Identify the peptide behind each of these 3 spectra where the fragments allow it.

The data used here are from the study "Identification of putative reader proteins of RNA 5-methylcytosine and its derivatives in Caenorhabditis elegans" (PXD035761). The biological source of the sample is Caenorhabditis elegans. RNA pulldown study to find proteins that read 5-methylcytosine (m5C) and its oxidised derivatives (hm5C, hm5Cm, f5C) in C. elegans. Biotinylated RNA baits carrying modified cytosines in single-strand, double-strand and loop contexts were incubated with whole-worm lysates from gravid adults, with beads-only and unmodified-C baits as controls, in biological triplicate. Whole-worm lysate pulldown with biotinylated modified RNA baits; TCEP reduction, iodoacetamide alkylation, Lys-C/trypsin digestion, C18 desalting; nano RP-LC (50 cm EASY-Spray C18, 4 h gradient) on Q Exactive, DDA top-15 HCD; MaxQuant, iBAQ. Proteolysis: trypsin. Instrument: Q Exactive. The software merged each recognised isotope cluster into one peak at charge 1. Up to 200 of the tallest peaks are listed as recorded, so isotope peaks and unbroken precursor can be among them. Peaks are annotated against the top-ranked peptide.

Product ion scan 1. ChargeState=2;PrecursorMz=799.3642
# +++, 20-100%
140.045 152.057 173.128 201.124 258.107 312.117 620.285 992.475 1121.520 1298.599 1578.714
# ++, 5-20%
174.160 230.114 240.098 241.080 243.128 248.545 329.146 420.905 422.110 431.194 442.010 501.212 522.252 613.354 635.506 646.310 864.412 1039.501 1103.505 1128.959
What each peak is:
y5: 620.29
y7: 864.41
y8: 992.48
y9: 1121.52
b2: 258.11
b3: 329.15
y9-H2O: 1103.51
b2-H2O: 240.10
b2-NH3: 241.08
b3-NH3: 312.12
a2: 230.11
Best match: QEAFEQMLENTEK isolated at M+1 (99%)
PTMs: none
Elemental formula: C67H105N17O26S
Calculated mass: 1595.7137 Da
From protein: Protein MAK16 homolog (C16A3.6, Q18035)

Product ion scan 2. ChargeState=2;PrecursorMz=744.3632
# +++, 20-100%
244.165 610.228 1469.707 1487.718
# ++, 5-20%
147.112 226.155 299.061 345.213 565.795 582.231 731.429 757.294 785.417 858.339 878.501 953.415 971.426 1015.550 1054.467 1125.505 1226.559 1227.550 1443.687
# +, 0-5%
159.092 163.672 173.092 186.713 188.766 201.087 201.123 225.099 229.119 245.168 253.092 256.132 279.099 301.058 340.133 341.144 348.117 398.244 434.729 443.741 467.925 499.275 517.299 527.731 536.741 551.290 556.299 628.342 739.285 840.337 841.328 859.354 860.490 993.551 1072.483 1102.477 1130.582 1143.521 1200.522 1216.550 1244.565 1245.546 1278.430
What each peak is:
y1: 147.11
y2: 244.17
y3: 345.21
y5: 517.30
y7: 731.43
y8: 878.50
y9: 1015.55
y10: 1130.58
y10 2+: 565.80
b5: 610.23
b6: 757.29
b7: 858.34
b8: 971.43
b9: 1072.48
b9 2+: 536.74
b10: 1143.52
b11: 1244.57
y2-H2O: 226.16
y4-H2O: 398.24
y8-H2O: 860.49
y9-H2O 2+: 499.28
b3-H2O: 340.13
b6-H2O: 739.29
b7-H2O: 840.34
b8-H2O: 953.42
b9-H2O: 1054.47
b9-H2O 2+: 527.73
b10-H2O: 1125.51
b11-H2O: 1226.56
a5: 582.23
p: 1487.72
internal TA: 173.09
internal ID-CO: 201.12
internal DH-CO: 225.10
internal ID: 229.12
internal DH: 253.09
y2 isotope: 245.17
Best match: C(+39.99)TIDHFTLTATPK (70%)

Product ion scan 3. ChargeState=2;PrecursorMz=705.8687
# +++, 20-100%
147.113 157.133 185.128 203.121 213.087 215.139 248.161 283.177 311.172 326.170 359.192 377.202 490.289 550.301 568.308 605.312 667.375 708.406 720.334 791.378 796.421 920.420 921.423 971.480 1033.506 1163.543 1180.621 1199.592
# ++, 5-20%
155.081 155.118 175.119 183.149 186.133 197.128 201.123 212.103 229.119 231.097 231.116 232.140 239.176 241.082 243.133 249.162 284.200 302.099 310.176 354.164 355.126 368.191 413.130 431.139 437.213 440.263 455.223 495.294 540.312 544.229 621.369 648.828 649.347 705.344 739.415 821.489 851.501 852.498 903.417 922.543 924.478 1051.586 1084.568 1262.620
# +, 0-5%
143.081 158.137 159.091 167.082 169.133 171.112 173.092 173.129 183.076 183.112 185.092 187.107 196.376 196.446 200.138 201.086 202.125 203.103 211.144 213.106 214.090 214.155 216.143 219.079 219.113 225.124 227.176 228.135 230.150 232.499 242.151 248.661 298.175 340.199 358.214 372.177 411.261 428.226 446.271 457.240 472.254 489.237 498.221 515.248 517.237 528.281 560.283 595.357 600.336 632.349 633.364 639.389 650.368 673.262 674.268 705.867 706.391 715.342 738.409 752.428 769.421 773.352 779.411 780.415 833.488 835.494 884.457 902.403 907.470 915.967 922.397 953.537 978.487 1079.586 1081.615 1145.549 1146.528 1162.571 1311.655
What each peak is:
y1: 147.11
y2: 310.18
y3: 457.24
y4: 528.28
y6: 769.42
y7: 884.46
y8: 971.48
y9: 1084.57
y10: 1199.59
y11 2+: 648.83
b2: 211.14
b3: 326.17
a2: 183.15
a3: 298.18
Best match: LPDISDLQAFYK isolated at M+1 (90%)
PTMs: none
Elemental formula: C66H100N14O20
Calculated mass: 1408.7238 Da
From protein: Probable arginine--tRNA ligase, cytoplasmic (rars-1, Q19825)